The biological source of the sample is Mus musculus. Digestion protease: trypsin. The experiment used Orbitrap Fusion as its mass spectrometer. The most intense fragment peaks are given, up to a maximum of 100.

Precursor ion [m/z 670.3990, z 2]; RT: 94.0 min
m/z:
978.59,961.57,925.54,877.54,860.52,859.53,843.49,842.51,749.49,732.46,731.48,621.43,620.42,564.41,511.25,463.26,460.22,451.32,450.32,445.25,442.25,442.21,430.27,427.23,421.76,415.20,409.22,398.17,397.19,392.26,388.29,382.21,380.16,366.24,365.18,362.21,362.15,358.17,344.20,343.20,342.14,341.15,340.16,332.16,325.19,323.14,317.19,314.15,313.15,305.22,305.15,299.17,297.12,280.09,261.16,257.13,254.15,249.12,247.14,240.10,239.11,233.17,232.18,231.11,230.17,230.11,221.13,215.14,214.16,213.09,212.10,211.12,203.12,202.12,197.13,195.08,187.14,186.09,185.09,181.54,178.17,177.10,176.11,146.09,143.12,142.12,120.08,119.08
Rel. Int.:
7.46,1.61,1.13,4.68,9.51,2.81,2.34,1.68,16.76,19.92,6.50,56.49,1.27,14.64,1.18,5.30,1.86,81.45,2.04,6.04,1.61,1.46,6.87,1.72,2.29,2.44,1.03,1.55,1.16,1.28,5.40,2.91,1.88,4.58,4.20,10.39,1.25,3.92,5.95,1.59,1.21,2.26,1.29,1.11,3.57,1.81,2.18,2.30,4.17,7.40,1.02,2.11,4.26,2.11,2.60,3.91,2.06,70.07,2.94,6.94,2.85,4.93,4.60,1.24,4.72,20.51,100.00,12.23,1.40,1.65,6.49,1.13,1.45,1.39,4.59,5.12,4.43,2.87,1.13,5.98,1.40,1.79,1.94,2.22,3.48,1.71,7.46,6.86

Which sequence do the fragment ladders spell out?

Precursor m/z = 670.3990, charge = 2+, neutral mass = 1338.783 Da.

y series, C-terminal residue first, counted from water plus a proton (19.018):
y1 451.32: +432.30 = K(+304.21)
y2 564.41: +113.09 = L/I
y3 621.43: +57.02 = G
y4 749.49: +128.06 = Q
y5 877.54: +128.05 = Q
y6 978.59: +101.05 = T
What is left from the last y ion to MH+: 361.20 = an open gap

For the b series, read from the N-terminus and start from a proton (1.007):
b2 249.12: +248.11 = possibly F + T (order not shown)
b3 362.21: +113.09 = L/I
b4 463.26: +101.05 = T

What the steps support is (248.11 Da)LTQQGLK(+304.21); they leave the rest open. Read L as L or I.

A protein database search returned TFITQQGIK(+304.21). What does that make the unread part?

248.11 = TF (calculated 248.116)
Peptide mass: 1338.783 Da (calculated).

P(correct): 99%
Marked peaks: y1 at 451.32; y2 at 564.41; y3 at 621.43; y4 at 749.49; y5 at 877.54; y6 at 978.59; b2 at 249.12; b3 at 362.21; b4 at 463.26; y4-H2O at 731.48; y4-NH3 at 732.46; y5-NH3 at 860.52; y6-NH3 at 961.57; b2-H2O at 231.11; b3-H2O at 344.20; b4-H2O at 445.25; a2 at 221.13; int. QG at 186.09; int. IT-CO at 187.14; int. IT-H2O at 197.13; int. TQ-CO at 202.12; int. TQ-H2O at 212.10; int. IT at 215.14; int. TQ at 230.11; int. FI-CO at 233.17; int. QQ at 257.13; int. FI at 261.16; int. QGI at 299.17; int. QQG at 314.15; int. ITQ-H2O at 325.19; int. TQQ-H2O at 340.16; int. ITQ at 343.20; int. TQQ at 358.17; int. TQQG at 415.20; int. QQGI at 427.23; immonium F at 120.08; intact tag at 305.22